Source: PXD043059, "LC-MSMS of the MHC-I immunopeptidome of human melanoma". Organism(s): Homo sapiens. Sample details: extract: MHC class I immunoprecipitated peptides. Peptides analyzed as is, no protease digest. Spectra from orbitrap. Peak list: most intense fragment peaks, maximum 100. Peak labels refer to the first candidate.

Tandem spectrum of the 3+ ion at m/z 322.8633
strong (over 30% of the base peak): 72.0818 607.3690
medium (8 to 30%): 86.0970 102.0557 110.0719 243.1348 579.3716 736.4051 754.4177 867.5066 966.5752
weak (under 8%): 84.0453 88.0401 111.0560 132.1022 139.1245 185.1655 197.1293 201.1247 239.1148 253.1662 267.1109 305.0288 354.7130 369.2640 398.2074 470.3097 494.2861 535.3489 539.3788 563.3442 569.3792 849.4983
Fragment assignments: imm. V = 72.0818, imm. E-H2O = 84.0453, imm. L/I = 86.0970, imm. E = 102.0557, imm. H = 110.0719, y1 = 132.1022, a2 = 185.1655, internal VT = 201.1247, internal TH = 239.1148, y2-H2O = 243.1348, internal HE = 267.1109, b3 = 369.2640, y3 = 398.2074, internal LRVT = 470.3097, internal RVTH = 494.2861, b5 = 569.3792, y6-H2O = 736.4051, y6 = 754.4177, y7-H2O = 849.4983, y7 = 867.5066, precursor = 966.5752
Match: VLRVTHEL
Confidence in the match: almost certain
Chemical formula: C43H75N13O12
Precursor mass error: +2.3 ppm
From protein: 26S proteasome regulatory subunit 6A (PSMC3, P17980)
Organism: Homo sapiens
Observed mass: 965.568 Da
Order taken from the database: V4-T5, H6-E7